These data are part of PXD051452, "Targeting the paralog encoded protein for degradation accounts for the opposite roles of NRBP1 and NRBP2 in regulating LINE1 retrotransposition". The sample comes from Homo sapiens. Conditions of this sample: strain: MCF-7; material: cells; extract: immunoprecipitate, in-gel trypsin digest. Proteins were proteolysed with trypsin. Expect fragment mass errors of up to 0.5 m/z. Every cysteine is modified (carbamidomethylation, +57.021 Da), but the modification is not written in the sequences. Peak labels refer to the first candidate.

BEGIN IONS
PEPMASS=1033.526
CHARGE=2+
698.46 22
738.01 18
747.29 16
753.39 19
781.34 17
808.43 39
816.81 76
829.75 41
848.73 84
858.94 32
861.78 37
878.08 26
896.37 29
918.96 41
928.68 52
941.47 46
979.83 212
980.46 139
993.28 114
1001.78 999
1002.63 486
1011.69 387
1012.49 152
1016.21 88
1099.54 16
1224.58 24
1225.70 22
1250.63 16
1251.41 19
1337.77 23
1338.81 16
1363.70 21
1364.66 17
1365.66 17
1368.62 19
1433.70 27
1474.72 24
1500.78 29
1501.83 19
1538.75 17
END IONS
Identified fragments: no assignments
Peptide candidates: none found
Observed mass: 2065.037 Da